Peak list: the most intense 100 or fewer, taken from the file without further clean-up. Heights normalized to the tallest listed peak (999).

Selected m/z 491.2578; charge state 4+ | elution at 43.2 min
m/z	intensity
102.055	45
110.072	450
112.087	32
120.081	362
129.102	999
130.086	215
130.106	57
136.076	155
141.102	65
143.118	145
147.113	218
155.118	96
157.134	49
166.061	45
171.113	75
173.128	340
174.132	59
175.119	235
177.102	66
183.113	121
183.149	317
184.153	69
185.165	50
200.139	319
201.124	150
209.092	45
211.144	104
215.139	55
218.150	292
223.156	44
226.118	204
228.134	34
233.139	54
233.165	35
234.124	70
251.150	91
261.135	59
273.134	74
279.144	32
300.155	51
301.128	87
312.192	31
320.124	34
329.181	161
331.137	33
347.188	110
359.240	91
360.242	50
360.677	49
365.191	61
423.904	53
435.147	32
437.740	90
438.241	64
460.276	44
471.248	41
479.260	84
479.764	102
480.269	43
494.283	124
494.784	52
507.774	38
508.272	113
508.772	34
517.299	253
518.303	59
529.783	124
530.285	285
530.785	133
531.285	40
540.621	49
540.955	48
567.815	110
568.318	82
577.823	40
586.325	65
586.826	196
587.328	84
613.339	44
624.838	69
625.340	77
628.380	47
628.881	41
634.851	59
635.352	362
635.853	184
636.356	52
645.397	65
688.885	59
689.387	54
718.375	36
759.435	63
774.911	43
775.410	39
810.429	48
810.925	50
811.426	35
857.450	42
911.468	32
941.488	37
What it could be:
  NLHYKDGFDLNKGIEAK [99%]
Modified residues: none; Molecular formula: C88H136N24O27; Mass error: +0.7 ppm; Backbone bonds with an ion: 11 of 16; Protein match: Interleukin-13 receptor subunit alpha-2 (IL13RA2, Q14627); Protein's organism: Homo sapiens
Peak labels:
147.113 → y1
218.150 → y2
347.188 → y3
460.276 → y4
517.299 → y5
645.397 → y6
759.435 → y7
494.283 → y9++
567.815 → y10++
228.134 → b2
365.191 → b3
129.102 → y1-H2O
130.086 → y1-NH3
201.124 → y2-NH3
329.181 → y3-H2O
200.139 → a2
300.155 → int. GIE
320.124 → int. DGF
435.147 → int. DGFD
102.055 → imm(E)
110.072 → imm(H)
120.081 → imm(F)
136.076 → imm(Y)
130.106 → y1-H2O M+1
494.784 → y9++ M+1
518.303 → y5 M+1
568.318 → y10++ M+1

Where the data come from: Source organism: Homo sapiens. Sample conditions: material: primary fibroblasts; treatment: interleukin 1-beta; extract: cytoplasmic fraction; method: Q Exactive, data-dependent, label-free. The proteins had been digested by trypsin. For these spectra the fragmentation method was HCD.